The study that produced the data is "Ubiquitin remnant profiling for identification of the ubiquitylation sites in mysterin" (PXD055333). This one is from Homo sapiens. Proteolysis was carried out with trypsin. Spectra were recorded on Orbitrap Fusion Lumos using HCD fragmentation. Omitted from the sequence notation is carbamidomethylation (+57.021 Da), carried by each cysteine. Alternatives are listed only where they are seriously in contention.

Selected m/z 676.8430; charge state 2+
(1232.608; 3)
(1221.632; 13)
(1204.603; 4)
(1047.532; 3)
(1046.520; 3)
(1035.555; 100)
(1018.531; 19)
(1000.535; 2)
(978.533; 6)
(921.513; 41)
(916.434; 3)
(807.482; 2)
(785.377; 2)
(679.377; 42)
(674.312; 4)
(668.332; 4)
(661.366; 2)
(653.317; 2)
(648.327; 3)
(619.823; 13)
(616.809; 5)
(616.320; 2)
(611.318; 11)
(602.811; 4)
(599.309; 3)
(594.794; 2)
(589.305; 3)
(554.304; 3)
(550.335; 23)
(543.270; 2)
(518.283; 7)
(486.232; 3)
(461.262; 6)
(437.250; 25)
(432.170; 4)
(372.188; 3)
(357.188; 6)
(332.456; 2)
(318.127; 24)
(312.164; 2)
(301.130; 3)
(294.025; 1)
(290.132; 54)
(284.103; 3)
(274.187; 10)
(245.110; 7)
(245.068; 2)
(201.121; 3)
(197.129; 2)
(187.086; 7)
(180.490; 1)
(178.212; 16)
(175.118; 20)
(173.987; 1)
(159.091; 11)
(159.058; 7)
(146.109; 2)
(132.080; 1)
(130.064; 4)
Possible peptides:
  MWNK[GG]ELYVR, 0.99
Modified residues: a diglycine remnant of ubiquitin on K4; Calculated monoisotopic mass: 1351.6707 Da; Explained intensity: 79%; Bonds covered: 8 of 8; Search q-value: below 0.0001; From protein: Ubiquitin carboxyl-terminal hydrolase 24 (USP24, Q9UPU5); Order not shown by the fragments: none
Peak identities:
* 1035.555 = y7
* 290.132 = a2
* 679.377 = y5
* 921.513 = y6
* 437.250 = y3
* 318.127 = b2
* 550.335 = y4
* 175.118 = y1
* 1018.531 = y7-NH3
* 1221.632 = y8
* 159.091 = immonium W
* 611.318 = y8²⁺
* 274.187 = y2
* 518.283 = y7²⁺
* 357.188 = internal NK[GG]
* 461.262 = y6²⁺
* 668.332 = precursor-NH3²⁺
* 432.170 = b3
* 602.811 = y8-NH3²⁺
* 1204.603 = y8-NH3
* 674.312 = b4
* 916.434 = b6
* 486.232 = internal NK[GG]E
* 372.188 = internal K[GG]E
* 301.130 = internal WN
* 661.366 = y5-H2O
* 543.270 = internal WNK[GG]